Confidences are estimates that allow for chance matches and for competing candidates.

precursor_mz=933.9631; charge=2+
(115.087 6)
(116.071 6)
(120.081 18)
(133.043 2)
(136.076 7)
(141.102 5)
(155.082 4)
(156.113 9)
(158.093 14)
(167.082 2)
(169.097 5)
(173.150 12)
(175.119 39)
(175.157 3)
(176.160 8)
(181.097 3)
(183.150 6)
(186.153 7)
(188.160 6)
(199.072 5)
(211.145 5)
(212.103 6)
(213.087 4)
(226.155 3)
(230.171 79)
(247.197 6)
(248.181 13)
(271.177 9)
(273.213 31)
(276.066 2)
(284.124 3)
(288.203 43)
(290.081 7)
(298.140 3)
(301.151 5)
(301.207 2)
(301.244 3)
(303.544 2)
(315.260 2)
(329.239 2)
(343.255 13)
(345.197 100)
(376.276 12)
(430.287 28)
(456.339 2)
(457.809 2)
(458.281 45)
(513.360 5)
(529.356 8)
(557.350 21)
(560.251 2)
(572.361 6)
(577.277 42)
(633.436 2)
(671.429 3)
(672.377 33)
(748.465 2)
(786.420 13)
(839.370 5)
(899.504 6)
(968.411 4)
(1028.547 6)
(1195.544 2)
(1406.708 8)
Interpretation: [TMT6plex]-DLVDNIEFDC[Carbamidomethyl]ELR (99%)
Precursor error: +4.5 ppm
Share of listed intensity explained: 69%
Precursor neutral mass: 1865.912 Da
What each peak is: imm(F) (120.081) | imm(C(cam)) (133.043) | y1-NH3 (158.093) | y1 (175.119) | cleaved tag (230.171) | y2-NH3 (271.177) | internal-DC[Carbamidomethyl] (276.066) | y2 (288.203) | internal-C[Carbamidomethyl]E (290.081) | b1 (345.197) | a2 (430.287) | b2 (458.281) | a3 (529.356) | b3 (557.350) | y4-NH3 (560.251) | y4 (577.277) | b4 (672.377) | b5 (786.420) | y6 (839.370) | b6 (899.504) | y7 (968.411) | b7 (1028.547) | y9 (1195.544)

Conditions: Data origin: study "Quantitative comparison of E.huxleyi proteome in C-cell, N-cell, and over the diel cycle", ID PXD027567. The sample under study is from Emiliania huxleyi. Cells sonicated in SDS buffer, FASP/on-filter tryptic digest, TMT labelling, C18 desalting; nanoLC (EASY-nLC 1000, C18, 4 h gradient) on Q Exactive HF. Protease for the digest: trypsin. Data were collected with HCD fragmentation on Q Exactive HF.